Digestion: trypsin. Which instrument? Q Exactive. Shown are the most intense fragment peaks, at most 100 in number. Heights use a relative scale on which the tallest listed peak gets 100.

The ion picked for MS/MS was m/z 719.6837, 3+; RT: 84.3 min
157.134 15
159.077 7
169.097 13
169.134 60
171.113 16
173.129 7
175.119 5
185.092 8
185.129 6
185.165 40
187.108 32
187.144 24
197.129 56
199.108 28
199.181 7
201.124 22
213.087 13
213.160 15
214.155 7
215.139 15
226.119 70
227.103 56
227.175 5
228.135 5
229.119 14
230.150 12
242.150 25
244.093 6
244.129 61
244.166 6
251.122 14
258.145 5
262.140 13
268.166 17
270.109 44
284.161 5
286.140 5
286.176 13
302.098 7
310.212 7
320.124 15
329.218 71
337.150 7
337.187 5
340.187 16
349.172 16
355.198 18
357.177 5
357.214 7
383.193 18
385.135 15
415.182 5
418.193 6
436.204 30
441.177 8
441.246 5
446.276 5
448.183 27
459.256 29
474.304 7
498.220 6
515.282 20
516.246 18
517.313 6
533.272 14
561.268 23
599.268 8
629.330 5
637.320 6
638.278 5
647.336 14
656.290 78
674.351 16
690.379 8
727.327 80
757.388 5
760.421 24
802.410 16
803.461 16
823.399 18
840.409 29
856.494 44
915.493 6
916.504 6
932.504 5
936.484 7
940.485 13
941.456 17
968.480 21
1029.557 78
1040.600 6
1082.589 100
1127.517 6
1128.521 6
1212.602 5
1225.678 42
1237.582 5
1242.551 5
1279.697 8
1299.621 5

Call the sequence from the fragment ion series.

Precursor (3+) at m/z 719.6837: neutral mass 2156.029 Da.

y series (read from the C-terminus; start 19.018, water plus a proton):
y2 262.140: +243.122 = a gap that may be D + K, or R + S (this step gives no order)
y3 349.172: +87.032 = S
y4 436.204: +87.032 = S
y5 599.268: +163.064 = Y
y6 656.290: +57.022 = G
y7 727.327: +71.037 = A
y8 840.409: +113.082 = L/I
y9 941.456: +101.047 = T
y 1127.517: +186.061 = a gap that may be W, or A + D, or E + G (this step gives no order)
y 1242.551: +115.034 = D
Difference between MH+ and the last y ion: 914.49 = an unread stretch

b series read N-terminus first; origin at a proton (1.007):
b 320.124: +319.117 = an unread stretch
b 448.183: +128.059 = Q
b 561.268: +113.085 = L/I
b 674.351: +113.083 = L/I
b 802.410: +128.059 = Q
b 915.493: +113.083 = L/I

Sequence with mass gaps: [gap 319.117]QLLQLD[gap 186.061]TLAGYSS[gap 243.122]. Mass does not tell L from I, so L stands for either.

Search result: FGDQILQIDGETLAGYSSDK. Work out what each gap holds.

The gap of 319.117 is FGD, calculated 319.117.
The gap of 186.061 is GE, calculated 186.064.
The gap of 243.122 is DK, calculated 243.122.
Peptide mass: 2156.027 Da (calculated).

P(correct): 0.99
Annotation: 262.14 = y2, 349.17 = y3, 436.20 = y4, 599.27 = y5, 656.29 = y6, 727.33 = y7, 840.41 = y8, 941.46 = y9, 1127.52 = y11, 1242.55 = y12, 320.12 = b3, 448.18 = b4, 561.27 = b5, 674.35 = b6, 802.41 = b7, 915.49 = b8, 244.13 = y2-H2O, 418.19 = y4-H2O, 638.28 = y6-H2O, 1299.62 = b12-H2O, 533.27 = a5, 242.15 = int LAG, 268.17 = int TLA-H2O, 286.14 = int IDG, 286.18 = int TLA, 302.10 = int DGE, 357.18 = int DQI, 415.18 = int IDGE, 916.50 = b8 M+1, 1128.52 = y11 M+1